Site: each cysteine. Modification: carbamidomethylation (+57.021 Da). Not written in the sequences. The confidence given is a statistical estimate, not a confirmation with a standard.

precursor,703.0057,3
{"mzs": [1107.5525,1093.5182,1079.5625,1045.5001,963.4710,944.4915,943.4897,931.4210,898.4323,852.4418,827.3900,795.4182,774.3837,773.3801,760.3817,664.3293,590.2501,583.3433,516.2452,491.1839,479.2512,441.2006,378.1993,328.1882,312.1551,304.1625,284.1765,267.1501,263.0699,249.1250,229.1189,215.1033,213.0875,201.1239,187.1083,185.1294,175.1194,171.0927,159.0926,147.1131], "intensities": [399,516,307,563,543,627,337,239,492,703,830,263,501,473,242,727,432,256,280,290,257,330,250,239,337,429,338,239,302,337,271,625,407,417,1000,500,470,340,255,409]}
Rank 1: DVLEGYNGTIFAYGQTSSGK
P(correct): 90%
Alternatives: none
Modified residues: none
Bond coverage: 9 of 19
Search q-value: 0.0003
Precursor neutral mass: 2105.995 Da
Residues the ladder does not order: D1-V2, E4-I10, G14-Q15, S17-G19
Ion assignments:
147.1131 → y1
187.1083 → a2
215.1033 → b2
328.1882 → b3
378.1993 → y4
441.2006 → y9-NH3++
479.2512 → y5
664.3293 → y7
827.3900 → y8
898.4323 → y9
931.4210 → b9-H2O
1045.5001 → y10

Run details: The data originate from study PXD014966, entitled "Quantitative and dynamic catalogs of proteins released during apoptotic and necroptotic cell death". The sample was taken from Homo sapiens. Sample conditions: time: 7 h; method: label-free. Enzymatic digestion was performed using trypsin. Frag. method: HCD.